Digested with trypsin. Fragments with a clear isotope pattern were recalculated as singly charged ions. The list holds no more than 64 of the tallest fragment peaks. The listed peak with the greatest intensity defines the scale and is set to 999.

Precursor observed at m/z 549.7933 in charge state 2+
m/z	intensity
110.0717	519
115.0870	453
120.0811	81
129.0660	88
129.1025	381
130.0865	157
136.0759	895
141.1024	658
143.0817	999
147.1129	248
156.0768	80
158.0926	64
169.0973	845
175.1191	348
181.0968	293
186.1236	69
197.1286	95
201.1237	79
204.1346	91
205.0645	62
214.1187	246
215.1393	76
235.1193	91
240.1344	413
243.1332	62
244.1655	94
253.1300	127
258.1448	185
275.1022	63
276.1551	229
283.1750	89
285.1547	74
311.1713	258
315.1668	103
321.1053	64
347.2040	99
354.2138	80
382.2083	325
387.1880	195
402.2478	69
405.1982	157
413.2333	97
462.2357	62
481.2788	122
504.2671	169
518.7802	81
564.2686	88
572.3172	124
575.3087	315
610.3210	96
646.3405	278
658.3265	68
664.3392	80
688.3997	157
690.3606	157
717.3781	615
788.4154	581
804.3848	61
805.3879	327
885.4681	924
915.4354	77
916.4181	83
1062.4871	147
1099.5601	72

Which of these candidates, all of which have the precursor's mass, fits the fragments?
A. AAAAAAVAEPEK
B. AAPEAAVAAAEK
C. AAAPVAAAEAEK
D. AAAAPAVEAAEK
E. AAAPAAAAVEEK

Option: E; peptide: AAAPAAAAVEEK.

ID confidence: very high
Peak identities: 147.1129 is y1, 276.1551 is y2, 405.1982 is y3, 504.2671 is y4, 575.3087 is y5, 646.3405 is y6, 717.3781 is y7, 788.4154 is y8, 885.4681 is y9, 143.0817 is b2, 214.1187 is b3, 311.1713 is b4, 382.2083 is b5, 129.1025 is y1-H2O, 130.0865 is y1-NH3, 258.1448 is y2-H2O, 387.1880 is y3-H2O, 115.0870 is a2, 186.1236 is a3, 283.1750 is a4, 354.2138 is a5, 141.1024 is int. AP-CO, 169.0973 is int. AP, 240.1344 is int. AAP, 285.1547 is int. AAAA, 481.2788 is int. PAAAAV